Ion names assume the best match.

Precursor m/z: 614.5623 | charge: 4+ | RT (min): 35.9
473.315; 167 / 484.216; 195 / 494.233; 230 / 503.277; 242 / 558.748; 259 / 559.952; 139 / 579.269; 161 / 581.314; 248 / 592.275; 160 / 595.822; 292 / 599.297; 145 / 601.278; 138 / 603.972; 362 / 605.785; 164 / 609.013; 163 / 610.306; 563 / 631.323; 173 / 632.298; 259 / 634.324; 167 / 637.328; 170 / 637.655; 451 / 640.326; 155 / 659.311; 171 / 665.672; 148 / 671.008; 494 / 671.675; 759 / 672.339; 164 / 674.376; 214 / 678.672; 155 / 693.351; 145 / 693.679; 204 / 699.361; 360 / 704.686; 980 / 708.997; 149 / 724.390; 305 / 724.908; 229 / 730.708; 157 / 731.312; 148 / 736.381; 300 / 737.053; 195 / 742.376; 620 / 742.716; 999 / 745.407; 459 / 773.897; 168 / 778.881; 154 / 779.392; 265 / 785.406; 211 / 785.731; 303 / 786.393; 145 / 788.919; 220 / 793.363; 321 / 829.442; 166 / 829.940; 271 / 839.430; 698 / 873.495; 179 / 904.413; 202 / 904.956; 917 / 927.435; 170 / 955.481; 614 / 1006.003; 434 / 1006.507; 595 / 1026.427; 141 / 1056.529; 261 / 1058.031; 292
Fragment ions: y6 (745.407) | y7 (873.495) | y10²⁺ (595.822) | y12²⁺ (724.390) | y13²⁺ (788.919) | y14²⁺ (839.430) | y14³⁺ (559.952) | y15²⁺ (904.956) | y16²⁺ (955.481) | y16³⁺ (637.328) | y17²⁺ (1006.003) | y17³⁺ (671.008) | y18²⁺ (1056.529) | y18³⁺ (704.686) | y19³⁺ (742.376) | y20³⁺ (785.406) | b16-H2O²⁺ (904.413) | prec-NH3⁴⁺ (610.306) | y19³⁺ isotope (742.716) | y17²⁺ isotope (1006.507)
Sequences that fit:
1) TELTTTMTEKESVMKDLQELK: near certain
Modifications: none; Elemental formula: C103H179N25O39S2; Matched intensity: 49%; Bonds covered: 12 of 20; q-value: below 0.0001; Observed mass: 2454.220 Da

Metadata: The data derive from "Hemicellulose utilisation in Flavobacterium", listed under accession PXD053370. The specimen is from Flavobacterium sp. F52. Recorded for this sample: strain: DSM2064 (UW101); material: whole cells; medium: minimal A medium with glucose. Proteins were cut into peptides with trypsin. Instrument used: Orbitrap Fusion.